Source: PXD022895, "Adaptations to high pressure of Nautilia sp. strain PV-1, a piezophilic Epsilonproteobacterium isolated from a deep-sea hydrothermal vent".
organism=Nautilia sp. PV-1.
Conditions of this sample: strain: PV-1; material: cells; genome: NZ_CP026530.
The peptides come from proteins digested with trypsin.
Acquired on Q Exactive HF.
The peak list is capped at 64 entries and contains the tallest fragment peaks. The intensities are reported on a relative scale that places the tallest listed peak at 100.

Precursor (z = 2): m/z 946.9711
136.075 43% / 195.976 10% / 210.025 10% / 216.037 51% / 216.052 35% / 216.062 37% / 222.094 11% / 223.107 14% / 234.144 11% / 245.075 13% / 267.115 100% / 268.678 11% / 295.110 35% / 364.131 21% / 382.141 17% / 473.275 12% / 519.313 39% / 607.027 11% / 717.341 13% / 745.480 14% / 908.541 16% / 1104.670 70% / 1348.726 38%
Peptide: MYSYDEPVYLISVVSK 0.99
PTMs: none
Theoretical neutral mass: 1891.9278 Da
Cleavages seen: 8 of 15
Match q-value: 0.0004
Protein: Transcriptional regulator, MerR family (NAMH_1237, B9L5J3)
Observed mass: 1891.928 Da
Order taken from the database: M1-Y2, D5-E6, P7-V8, S12-V14, S15-K16
Marked peaks: 234.144 y2; 519.313 y5; 745.480 y7; 908.541 y8; 1104.670 y10; 1348.726 y12; 295.110 b2; 382.141 b3; 364.131 b3-H2O; 267.115 a2; 245.075 int. DE; 473.275 int. PVYL; 136.075 imm. Y